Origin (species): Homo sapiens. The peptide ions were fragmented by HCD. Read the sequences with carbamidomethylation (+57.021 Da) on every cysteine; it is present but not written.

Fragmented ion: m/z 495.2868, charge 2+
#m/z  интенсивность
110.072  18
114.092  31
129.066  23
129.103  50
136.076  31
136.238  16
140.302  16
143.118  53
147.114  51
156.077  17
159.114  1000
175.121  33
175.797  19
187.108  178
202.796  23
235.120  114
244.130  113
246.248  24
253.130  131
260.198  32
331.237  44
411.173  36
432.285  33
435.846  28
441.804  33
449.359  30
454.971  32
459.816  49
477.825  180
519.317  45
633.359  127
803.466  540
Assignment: SVGLNSTALK
Confidence: 99%
Explained intensity: 70%; Bond coverage: 8 of 9; Taxon: Homo sapiens; Order not shown by the fragments: S1-V2
Peak labels:
* 129.103 = y1-H2O
* 147.114 = y1
* 159.114 = a2
* 187.108 = b2
* 244.130 = b3
* 260.198 = y2
* 331.237 = y3
* 432.285 = y4
* 519.317 = y5
* 633.359 = y6
* 803.466 = y8